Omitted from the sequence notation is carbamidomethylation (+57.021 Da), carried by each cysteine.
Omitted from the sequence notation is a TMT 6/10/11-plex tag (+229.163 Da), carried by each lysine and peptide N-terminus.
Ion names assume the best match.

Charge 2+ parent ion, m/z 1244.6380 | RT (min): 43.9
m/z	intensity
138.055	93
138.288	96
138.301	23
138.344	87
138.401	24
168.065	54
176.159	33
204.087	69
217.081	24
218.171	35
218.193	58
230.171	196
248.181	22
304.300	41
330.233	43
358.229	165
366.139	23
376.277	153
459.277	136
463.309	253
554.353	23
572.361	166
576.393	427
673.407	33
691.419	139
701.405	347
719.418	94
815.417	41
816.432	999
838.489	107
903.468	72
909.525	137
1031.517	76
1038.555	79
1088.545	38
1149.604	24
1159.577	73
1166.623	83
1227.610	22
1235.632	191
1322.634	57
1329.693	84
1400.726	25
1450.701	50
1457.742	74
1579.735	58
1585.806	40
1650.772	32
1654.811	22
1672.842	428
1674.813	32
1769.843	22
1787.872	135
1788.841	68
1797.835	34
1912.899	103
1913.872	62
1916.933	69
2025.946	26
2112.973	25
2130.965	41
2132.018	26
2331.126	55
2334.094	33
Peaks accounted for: y1 (376.277); y2 (463.309); y3 (576.393); y4 (691.419); y5 (838.489); y6 (909.525); y8 (1166.623); y9 (1329.693); y10 (1400.726); y11 (1457.742); y12 (1585.806); y13 (1672.842); y14 (1787.872); b1 (358.229); b2 (459.277); b3 (572.361); b4 (701.405); b5 (816.432); b6 (903.468); b7 (1031.517); b8 (1088.545); b9 (1159.577); b10 (1322.634); b11 (1450.701); b12 (1579.735); b13 (1650.772); b14 (1797.835); b16 (2025.946); y4-H2O (673.407); y8-NH3 (1149.604); y14-H2O (1769.843); b3-H2O (554.353); a1 (330.233); precursor-H2O^2 (1235.632); whole tag (230.171)
Top hit: QTIEN(deam)SQGAYQEAFDISK
P(correct): 99%
Other possibilities: none found
Molecular formula: C103[13C]8H172N24[15N]2O38; Precursor error: +3.2 ppm; Intensity explained: 77%; Cleavages seen: 17 of 17; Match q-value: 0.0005; Source protein: 14-3-3 protein theta (Ywhaq, P68255); Location: 140-157

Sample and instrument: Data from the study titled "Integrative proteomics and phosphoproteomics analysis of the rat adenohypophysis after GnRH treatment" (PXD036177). The sample was taken from Rattus norvegicus. Conditions of this sample: material: adenohypophysis; multiplexed conditions: negative control and GnRH (gonadorelin) treated. Protein digestion was performed with trypsin. How were the spectra acquired? On Q Exactive HF, using HCD.